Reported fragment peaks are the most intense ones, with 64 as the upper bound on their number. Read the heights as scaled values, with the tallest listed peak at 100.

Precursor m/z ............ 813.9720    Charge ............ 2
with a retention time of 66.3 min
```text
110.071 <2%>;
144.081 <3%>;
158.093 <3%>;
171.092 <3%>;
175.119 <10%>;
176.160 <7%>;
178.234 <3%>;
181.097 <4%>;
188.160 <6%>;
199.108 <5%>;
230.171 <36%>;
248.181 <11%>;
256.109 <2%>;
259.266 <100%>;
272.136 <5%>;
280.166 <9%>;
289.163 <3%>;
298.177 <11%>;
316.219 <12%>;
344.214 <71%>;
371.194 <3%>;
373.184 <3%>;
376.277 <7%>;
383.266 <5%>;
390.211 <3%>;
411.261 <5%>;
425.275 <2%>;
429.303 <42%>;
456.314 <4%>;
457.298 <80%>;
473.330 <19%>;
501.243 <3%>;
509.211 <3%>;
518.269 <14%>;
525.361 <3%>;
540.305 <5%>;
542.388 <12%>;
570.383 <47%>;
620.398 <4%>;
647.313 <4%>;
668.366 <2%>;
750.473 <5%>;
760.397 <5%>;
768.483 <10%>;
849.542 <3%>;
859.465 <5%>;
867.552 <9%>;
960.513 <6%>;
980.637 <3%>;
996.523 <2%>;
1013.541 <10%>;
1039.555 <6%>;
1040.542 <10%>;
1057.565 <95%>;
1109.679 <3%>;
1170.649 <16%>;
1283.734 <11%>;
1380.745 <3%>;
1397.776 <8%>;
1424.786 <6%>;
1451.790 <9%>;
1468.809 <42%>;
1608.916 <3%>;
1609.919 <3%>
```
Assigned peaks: 175.12 (y1) | 289.16 (y2) | 390.21 (y3) | 518.27 (y4) | 647.31 (y5) | 760.40 (y6) | 859.47 (y7) | 960.51 (y8) | 1057.57 (y9) | 1170.65 (y10) | 1283.73 (y11) | 344.21 (b1) | 457.30 (b2) | 570.38 (b3) | 768.48 (b5) | 867.55 (b6) | 980.64 (b7) | 1109.68 (b8) | 158.09 (y1-NH3) | 272.14 (y2-NH3) | 373.18 (y3-NH3) | 501.24 (y4-NH3) | 1039.56 (y9-H2O) | 1040.54 (y9-NH3) | 750.47 (b5-H2O) | 849.54 (b6-H2O) | 316.22 (a1) | 429.30 (a2) | 542.39 (a3) | 181.10 (int. PT-H2O) | 199.11 (int. PT) | 280.17 (int. PTV-H2O) | 298.18 (int. PTV) | 371.19 (int. IEQ) | 411.26 (int. IPTV) | 425.28 (int. LIPT) | 540.31 (int. PTVIE) | 668.37 (int. PTVIEQ) | 230.17 (tag ion)
Top candidate: (+229.16)-NLIPTVIEQTNR
ID confidence: high
Mods: a TMT 6/10/11-plex tag on the N-terminus | Elemental formula: C68[13C]4H124N19[15N]O22 | Share of listed intensity explained: 68% | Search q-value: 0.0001 | Protein match: ATP-dependent Clp protease proteolytic subunit (clpP, P80244) | Protein positions: 2-13 | Taxon: Bacillus subtilis

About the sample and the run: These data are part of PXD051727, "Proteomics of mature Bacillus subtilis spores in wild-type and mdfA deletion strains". The biological source of the sample is Bacillus subtilis PY79. Experimental condition: strain: PY79; material: mature spores; extract: high pH reversed-phase peptide fraction; fraction: 6. Proteolytic enzyme: trypsin. Measured on Orbitrap Fusion.